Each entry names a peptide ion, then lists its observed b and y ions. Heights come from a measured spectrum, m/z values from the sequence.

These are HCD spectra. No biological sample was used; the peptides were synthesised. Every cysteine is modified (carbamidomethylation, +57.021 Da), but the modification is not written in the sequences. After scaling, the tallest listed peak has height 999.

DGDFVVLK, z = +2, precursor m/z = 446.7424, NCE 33
	147.113=999 (y1)
	260.197=929 (y2)
	359.265=679 (y3)
	173.056=639 (b2)
	458.334=599 (y4)
	288.083=569 (b3)
	605.402=509 (y5)
	777.451=360 (y7)
	720.429=350 (y6)
	435.151=170 (b4)
	534.219=120 (b5)
	303.205=60 (y5 2+)
	633.288=30 (b6)

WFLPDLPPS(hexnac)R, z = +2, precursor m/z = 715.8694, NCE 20
	984.500=999 (y7)
	334.155=609 (b2)
	447.239=450 (b3)
	549.295=450 (y8 2+)
	659.336=330 (y4)
	772.420=260 (y5)
	492.753=180 (y7 2+)
	1097.584=90 (y8)

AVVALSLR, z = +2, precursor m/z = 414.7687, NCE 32
	658.425=999 (y6)
	559.356=799 (y5)
	171.113=440 (b2)
	488.319=400 (y4)
	175.119=170 (y1)
	375.235=160 (y3)
	270.181=90 (b3)
	288.203=40 (y2)
	341.218=20 (b4)
	757.493=10 (y7)

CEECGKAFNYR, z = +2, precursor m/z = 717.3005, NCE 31
	1015.478=999 (y8)
	855.447=939 (y7)
	670.331=819 (y5)
	290.081=809 (b2)
	1144.520=649 (y9)
	175.119=509 (y1)
	599.294=480 (y4)
	419.123=420 (b3)
	572.764=200 (y9 2+)
	452.225=190 (y3)
	508.243=190 (y8 2+)
	798.426=190 (y6)

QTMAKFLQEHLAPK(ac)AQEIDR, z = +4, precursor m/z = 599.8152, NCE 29
	532.273=999 (y4)
	748.390=829 (b13 2+)
	660.331=749 (y5)
	731.368=719 (y6)
	499.767=709 (y8 2+)
	403.230=549 (y3)
	699.864=470 (b12 2+)
	175.119=330 (y1)
	998.527=240 (y8)
	833.443=230 (b14 2+)
	290.146=220 (y2)
	607.803=180 (b10 2+)
	664.345=150 (b11 2+)
	230.114=110 (b2)
	868.961=110 (b15 2+)
	330.669=100 (y5 2+)
	665.344=100 (b17 3+)
	202.119=70 (y3 2+)
	901.474=70 (y7)
	1069.564=50 (y9)
	1398.720=50 (b12)
	366.188=30 (y6 2+)
	535.285=30 (y9 2+)
	555.964=30 (b14 3+)
	723.049=20 (y18 3+)